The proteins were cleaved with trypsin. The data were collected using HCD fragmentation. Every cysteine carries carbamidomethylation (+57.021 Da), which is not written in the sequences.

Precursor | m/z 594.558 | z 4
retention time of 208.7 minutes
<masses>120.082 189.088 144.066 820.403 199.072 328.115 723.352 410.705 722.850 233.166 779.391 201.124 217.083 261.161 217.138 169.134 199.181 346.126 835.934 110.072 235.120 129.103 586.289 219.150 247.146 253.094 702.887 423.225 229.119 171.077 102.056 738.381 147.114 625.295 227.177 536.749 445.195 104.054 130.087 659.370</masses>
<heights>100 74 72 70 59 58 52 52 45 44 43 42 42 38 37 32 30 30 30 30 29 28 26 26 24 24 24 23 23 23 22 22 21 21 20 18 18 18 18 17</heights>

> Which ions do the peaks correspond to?
147.114 [y1 +K], 423.225 [y3 +FE], 586.289 [y4 +Y], 723.352 [y5 +H], 820.403 [y6 +P], 410.705 [y6^2+], 536.749 [y8^2+ +HD], 722.850 [y12^2+], 779.391 [y13^2+ +L], 835.934 [y14^2+ +I], 217.083 [b2 +DT], 346.126 [b3 +E], 445.195 [b4 +V], 129.103 [y1-18], 130.087 [y1-17], 199.072 [b2-18], 328.115 [b3-18], 189.088 [a2], 199.181 [internal-LI-28], 201.124 [internal-LS], 219.150 [internal-VF-28], 227.177 [internal-LI], 229.119 [internal-EV], 233.166 [internal-FL-28], 235.120 [internal-PH], 247.146 [internal-VF], 253.094 [internal-HD], 261.161 [internal-FL], 102.056 [imm. E], 110.072 [imm. H], 120.082 [imm. F]

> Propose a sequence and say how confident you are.
DTEVFLILSTALHDPHYFEK
Confidence: very strong